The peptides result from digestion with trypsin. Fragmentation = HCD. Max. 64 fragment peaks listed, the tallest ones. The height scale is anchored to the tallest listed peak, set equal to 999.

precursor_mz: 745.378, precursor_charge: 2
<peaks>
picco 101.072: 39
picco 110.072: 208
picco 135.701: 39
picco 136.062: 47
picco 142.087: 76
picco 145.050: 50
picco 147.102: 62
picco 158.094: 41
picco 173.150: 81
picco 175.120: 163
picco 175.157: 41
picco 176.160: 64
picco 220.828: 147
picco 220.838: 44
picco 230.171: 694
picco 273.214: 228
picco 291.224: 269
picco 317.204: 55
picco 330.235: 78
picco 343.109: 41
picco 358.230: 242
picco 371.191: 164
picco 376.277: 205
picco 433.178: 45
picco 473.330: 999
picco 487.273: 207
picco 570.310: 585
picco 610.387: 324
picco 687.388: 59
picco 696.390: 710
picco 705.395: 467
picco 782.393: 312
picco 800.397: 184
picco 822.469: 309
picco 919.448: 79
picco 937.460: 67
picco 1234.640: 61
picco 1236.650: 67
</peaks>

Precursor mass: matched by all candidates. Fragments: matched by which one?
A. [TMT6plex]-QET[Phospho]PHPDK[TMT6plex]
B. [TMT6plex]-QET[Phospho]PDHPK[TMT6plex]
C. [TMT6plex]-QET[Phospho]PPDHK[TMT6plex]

(B)

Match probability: 99%
Interpreted peaks: [(376.277, "y1"), (473.330, "y2"), (610.387, "y3"), (822.469, "y5"), (358.230, "b1"), (487.273, "b2"), (570.310, "b3-H3PO4"), (782.393, "b5-H3PO4"), (919.448, "b6-H3PO4"), (330.235, "a1"), (696.390, "precursor-H3PO4++"), (101.072, "imm. Q"), (110.072, "imm. H"), (230.171, "whole tag")]